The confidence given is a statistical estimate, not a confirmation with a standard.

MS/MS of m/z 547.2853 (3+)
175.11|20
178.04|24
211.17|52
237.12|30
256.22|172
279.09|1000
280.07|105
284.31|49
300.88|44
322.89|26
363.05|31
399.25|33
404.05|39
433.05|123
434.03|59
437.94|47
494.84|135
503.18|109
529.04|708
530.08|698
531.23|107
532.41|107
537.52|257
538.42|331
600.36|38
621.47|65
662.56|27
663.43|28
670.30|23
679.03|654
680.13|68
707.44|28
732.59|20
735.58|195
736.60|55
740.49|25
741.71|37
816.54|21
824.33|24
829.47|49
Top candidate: [+57.0215]-LLDNVQANDPAREK
Chance of being right: 80%
Lower-ranked matches: none found
Neutral mass: 1638.834 Da
Labelled peaks: 679.03 y12^2, 735.58 y13^2, 256.22 a2, 503.18 y4, 621.47 y11^2, 284.31 b2, 829.47 y7, 600.36 y5, 399.25 b3, 740.49 b6

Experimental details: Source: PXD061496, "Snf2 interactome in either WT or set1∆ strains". Organism: Saccharomyces cerevisiae. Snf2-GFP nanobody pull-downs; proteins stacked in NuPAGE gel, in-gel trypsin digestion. Recorded for this sample: material: Snf2-GFP affinity purification; extract: GFP nanobody pull-down, in-gel trypsin digest. Protein cleavage by trypsin. Acquired on Orbitrap Fusion. The fragment scans are low resolution (about ±0.5 m/z).